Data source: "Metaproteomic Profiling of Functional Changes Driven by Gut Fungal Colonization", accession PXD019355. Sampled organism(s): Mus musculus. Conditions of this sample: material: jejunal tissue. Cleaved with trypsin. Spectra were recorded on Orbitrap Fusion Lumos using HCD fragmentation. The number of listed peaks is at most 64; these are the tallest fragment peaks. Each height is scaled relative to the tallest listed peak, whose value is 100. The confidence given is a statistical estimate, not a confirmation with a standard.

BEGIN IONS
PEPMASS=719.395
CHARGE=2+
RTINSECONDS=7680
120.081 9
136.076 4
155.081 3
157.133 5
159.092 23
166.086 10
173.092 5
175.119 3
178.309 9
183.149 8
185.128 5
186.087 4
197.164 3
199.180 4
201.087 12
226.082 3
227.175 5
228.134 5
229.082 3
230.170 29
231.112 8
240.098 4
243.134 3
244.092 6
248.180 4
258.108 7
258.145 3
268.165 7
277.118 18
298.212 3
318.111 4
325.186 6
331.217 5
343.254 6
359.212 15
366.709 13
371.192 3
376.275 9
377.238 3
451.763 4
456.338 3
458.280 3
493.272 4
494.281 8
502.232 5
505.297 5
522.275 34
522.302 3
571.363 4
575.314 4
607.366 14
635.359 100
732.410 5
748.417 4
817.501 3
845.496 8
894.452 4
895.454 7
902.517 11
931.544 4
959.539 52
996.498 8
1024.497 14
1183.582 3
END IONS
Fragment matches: 166.086: y1; 359.212: b1; 522.275: b2; 635.359: b3; 732.410: b4; 845.496: b5; 902.517: b6; 959.539: b7; 277.118: y2-18; 331.217: a1; 494.281: a2; 607.366: a3; 817.501: a5; 931.544: a7; 157.133: internal-LA-28; 173.092: internal-AE-28; 185.128: internal-LA; 201.087: internal-AE; 228.134: internal-IGG; 268.165: internal-PIG; 325.186: internal-PIGG; 371.192: internal-GLAE; 120.081: imm F; 136.076: imm Y; 230.170: tag ion
Interpretation: [TMT6plex]-EYLPIGGLAEF
P(correct): 0.99
Also possible: none found
Modified residues: a TMT 6/10/11-plex tag on the N-terminus | Molecular formula: C66[13C]4H105N12[15N]O19 | Calculated monoisotopic mass: 1436.7754 Da | Protein: Aspartate aminotransferase, mitochondrial (Got2, P05202) | Residues: 95-105 | Protein's organism: Mus musculus | Neutral mass: 1436.775 Da | Termini: one end was not made by the enzyme | Order not shown by the fragments: L8-E10